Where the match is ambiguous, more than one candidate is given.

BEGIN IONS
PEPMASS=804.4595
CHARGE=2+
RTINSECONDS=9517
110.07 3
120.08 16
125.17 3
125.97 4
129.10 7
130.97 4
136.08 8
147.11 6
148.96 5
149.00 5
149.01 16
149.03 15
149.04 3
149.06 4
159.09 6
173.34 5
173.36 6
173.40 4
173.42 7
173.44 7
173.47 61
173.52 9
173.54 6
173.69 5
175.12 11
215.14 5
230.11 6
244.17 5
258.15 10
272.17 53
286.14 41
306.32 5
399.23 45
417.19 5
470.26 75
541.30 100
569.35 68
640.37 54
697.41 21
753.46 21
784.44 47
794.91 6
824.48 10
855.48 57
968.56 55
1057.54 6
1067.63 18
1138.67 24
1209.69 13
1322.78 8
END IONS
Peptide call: (fo)-TGVLAAVLASQPSIPR
Probability correct: 90%
Modifications: formylation on the N-terminus
Calculated mass: 1606.9043 Da
Cleavages seen: 11 of 15
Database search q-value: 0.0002
Taxon: Homo sapiens
Measured neutral mass: 1606.904 Da
Marked peaks:
* 175.12 = y1
* 258.15 = a3
* 272.17 = y2
* 286.14 = b3
* 399.23 = b4
* 470.26 = b5
* 541.30 = b6
* 569.35 = y5
* 640.37 = b7
* 697.41 = y6
* 753.46 = b8
* 784.44 = y7
* 855.48 = y8
* 968.56 = y9
* 1067.63 = y10
* 1138.67 = y11
* 1209.69 = y12
* 1322.78 = y13

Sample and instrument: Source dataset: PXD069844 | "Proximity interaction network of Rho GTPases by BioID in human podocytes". The sample was sourced from Homo sapiens. Experimental condition: material: immortalized podocytes, streptavidin pulldown; treatment: BioID bait Cdc42; genotype: wild type. Enzyme: trypsin. Measurements were performed with Orbitrap Fusion as the instrument.